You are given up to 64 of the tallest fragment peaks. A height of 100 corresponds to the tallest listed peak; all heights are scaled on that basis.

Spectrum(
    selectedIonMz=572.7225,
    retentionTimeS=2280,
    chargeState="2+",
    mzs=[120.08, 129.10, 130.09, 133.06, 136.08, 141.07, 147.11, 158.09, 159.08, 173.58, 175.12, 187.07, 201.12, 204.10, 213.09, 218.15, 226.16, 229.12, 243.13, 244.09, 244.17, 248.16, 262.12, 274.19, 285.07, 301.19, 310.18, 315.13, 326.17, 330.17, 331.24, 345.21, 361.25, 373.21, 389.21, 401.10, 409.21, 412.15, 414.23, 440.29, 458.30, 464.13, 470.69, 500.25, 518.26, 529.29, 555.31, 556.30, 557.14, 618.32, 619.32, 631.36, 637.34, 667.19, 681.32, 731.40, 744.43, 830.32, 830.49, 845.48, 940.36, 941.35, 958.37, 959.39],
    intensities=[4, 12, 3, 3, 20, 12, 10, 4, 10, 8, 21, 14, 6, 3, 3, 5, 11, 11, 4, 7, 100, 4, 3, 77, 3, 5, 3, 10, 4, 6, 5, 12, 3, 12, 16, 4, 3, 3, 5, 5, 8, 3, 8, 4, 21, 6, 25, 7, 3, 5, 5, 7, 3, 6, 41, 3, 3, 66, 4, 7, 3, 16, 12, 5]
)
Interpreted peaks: y1+ (175.12); y2+ (274.19); y3+ (389.21); y4+ (518.26); y5+ (681.32); y6+ (830.32); y7+ (958.37); b2+ (187.07); b3+ (315.13); b4+ (464.13); y1-NH3+ (158.09); y4-H2O+ (500.25); y7-H2O+ (940.36); y7-NH3+ (941.35); y7-H2O++ (470.69); a2+ (159.08); int. DQ (244.09); int. C(+45.99)YED (557.14); imm Y (136.08)
Best candidate: ADQC(+45.99)YEDVR
Probability correct: 99%
Runners-up: nothing close
PTMs: methylthio (MMTS) blocking on C4 | Elemental formula: C45H69N13O18S2 | Monoisotopic mass: 1143.4325 Da | Explained intensity: 49% | Species: Mus musculus | Measured neutral mass: 1143.430 Da

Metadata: The sample was obtained from Mus musculus. The study compares the lacrimal gland proteome of a mouse model of Sjögren's disease and aqueous-deficient dry eye with wild-type control mice. Lacrimal glands from 38-week-old male NOD-derived NOR/LtJ mice and age- and sex-matched BALB/c controls were analysed by label-free quantitative proteomics. Recorded for this sample: material: lacrimal gland; strain: NOR/LtJ (NOD-derived); health: Sjögren's disease model (dry eye); time: 38 weeks of age; extract: urea lysate, S-Trap tryptic digest. Peptides were generated by digestion with trypsin. Recorded with HCD fragmentation (instrument: Orbitrap Fusion ETD).